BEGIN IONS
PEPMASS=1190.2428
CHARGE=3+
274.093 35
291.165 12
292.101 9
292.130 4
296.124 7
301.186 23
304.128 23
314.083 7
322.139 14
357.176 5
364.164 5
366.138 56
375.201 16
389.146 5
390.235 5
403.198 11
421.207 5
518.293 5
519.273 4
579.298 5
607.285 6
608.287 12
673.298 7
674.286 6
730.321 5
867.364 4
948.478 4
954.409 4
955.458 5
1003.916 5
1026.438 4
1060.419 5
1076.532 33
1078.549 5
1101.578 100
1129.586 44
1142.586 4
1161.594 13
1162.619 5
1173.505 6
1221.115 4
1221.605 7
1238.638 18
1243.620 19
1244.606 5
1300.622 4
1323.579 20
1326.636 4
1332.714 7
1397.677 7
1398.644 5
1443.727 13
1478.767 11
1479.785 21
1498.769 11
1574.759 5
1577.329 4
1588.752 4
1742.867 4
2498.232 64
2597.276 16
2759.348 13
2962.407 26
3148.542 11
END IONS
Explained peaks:
m/z 291.165: y3
m/z 390.235: y4
m/z 519.273: y5
m/z 1101.578: y11
m/z 1238.638: y12
m/z 1498.769: y14
m/z 1221.115: y23++
m/z 2498.232: y24
m/z 2597.276: y25
m/z 2962.407: y28
m/z 3148.542: y29
m/z 1574.759: y29++
m/z 322.139: b3
m/z 421.207: b4
m/z 607.285: b5
m/z 1221.605: y12-NH3
m/z 304.128: b3-H2O
m/z 403.198: b4-H2O
m/z 954.409: b8-H2O
m/z 389.146: int WSD
Proposed peptides:
1. YGTVWSDYVGGTQGDLEEIFLHPGESVIQ(+0.98)VSGK (80%)
Neutral mass: 3567.707 Da

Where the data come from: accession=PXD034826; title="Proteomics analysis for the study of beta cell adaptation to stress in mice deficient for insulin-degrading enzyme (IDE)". Taxonomy: Mus musculus. The sample: strain: NOD; material: pancreatic islets. The digestion used trypsin. The mass spectrometer was timsTOF. Where isotope peaks gave a fragment's charge, it was converted to its singly charged m/z.